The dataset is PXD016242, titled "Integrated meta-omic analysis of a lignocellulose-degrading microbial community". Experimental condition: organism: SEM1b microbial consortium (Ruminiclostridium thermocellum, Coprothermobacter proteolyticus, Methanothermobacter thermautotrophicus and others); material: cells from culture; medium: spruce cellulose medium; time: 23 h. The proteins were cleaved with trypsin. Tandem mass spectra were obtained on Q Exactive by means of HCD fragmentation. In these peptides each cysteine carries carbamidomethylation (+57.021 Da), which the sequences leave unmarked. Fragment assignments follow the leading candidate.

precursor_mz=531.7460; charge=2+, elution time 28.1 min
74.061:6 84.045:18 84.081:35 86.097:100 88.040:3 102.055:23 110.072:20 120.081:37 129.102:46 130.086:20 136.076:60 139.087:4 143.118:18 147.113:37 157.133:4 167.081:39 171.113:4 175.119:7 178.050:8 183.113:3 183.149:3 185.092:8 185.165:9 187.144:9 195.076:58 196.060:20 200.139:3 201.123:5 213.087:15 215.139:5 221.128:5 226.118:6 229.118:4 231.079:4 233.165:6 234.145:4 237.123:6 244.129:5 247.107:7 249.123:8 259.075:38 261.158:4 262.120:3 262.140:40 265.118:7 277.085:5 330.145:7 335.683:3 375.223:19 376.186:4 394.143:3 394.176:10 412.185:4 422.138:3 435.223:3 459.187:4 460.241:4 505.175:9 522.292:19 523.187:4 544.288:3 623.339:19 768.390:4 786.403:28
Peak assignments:
147.113 → y_1
262.140 → y_2
375.223 → y_3
522.292 → y_4
623.339 → y_5
786.403 → y_6
277.085 → b_2
129.102 → y_1-H2O
130.086 → y_1-NH3
244.129 → y_2-H2O
768.390 → y_6-H2O
213.087 → b_2-CH4SO
259.075 → b_2-H2O
422.138 → b_3-H2O
523.187 → b_4-H2O
102.055 → a_1
201.123 → int LD-CO
221.128 → int TF-CO
229.118 → int LD
233.165 → int FL-CO
237.123 → int YT-CO
247.107 → int YT-H2O
249.123 → int TF
261.158 → int FL
265.118 → int YT
376.186 → int FLD
394.176 → int YTF-H2O
412.185 → int YTF
74.061 → imm(T)
84.045 → imm(E-H2O)
84.081 → imm(K-NH3)
86.097 → imm(L/I)
88.040 → imm(D)
120.081 → imm(F)
136.076 → imm(Y)
Top hit: EM[+15.9949]YTFLDK
Certainty: secure, 99%
Mods: oxidation on M2
Chemical formula: C48H71N9O16S
Calculated mass: 1061.4739 Da
Precursor mass error: +3.3 ppm
Intensity explained: 70%
Cleavages seen: 6 of 7
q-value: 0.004
Observed mass: 1061.477 Da
Order taken from the database: E1-M2